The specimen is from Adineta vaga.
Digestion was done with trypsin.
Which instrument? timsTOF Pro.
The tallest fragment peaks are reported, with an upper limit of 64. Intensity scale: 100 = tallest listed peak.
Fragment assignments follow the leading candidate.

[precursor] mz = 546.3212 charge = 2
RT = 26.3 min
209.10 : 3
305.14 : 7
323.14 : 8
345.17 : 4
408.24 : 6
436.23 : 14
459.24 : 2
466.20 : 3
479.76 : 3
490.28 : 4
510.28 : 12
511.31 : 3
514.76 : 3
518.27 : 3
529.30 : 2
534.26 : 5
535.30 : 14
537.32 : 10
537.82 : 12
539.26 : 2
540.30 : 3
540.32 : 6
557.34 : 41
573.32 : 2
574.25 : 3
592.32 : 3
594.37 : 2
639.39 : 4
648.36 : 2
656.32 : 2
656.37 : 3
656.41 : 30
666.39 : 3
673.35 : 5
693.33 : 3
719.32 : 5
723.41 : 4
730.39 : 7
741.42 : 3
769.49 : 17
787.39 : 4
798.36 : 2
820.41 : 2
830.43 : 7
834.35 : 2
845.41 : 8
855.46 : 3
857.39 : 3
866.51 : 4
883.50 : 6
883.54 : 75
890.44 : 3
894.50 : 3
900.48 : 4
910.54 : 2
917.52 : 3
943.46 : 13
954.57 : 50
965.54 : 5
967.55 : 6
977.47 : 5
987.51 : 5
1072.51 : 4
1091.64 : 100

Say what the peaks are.
- y5, 557.34
- y6 +V, 656.41
- y7 +I, 769.49
- y8 +N, 883.54
- y9 +A, 954.57
- b2 +HA, 209.10
- b3 +N, 323.14
- b4 +I, 436.23
- b5 +V, 535.30
- b9, 917.52
- y5-NH3, 540.32
- y6-NH3, 639.39
- y8-NH3, 866.51
- b3-H2O, 305.14
- b5-NH3, 518.27
- b9-NH3, 900.48
- a4, 408.24
- prec-H2O++, 537.32
- prec-NH3++, 537.82
- prec, 1091.64

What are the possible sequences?
HANIVPTLAR, 99%

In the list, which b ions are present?
b2, b3, b4, b5 and b9.

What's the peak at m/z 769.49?
m/z 769.49: y7, the last 7 residues (IVPTLAR), charge 1+.

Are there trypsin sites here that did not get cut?
It has none.

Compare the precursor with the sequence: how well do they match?
Referenced to the computed m/z of 546.3196, the error is +2.9 ppm.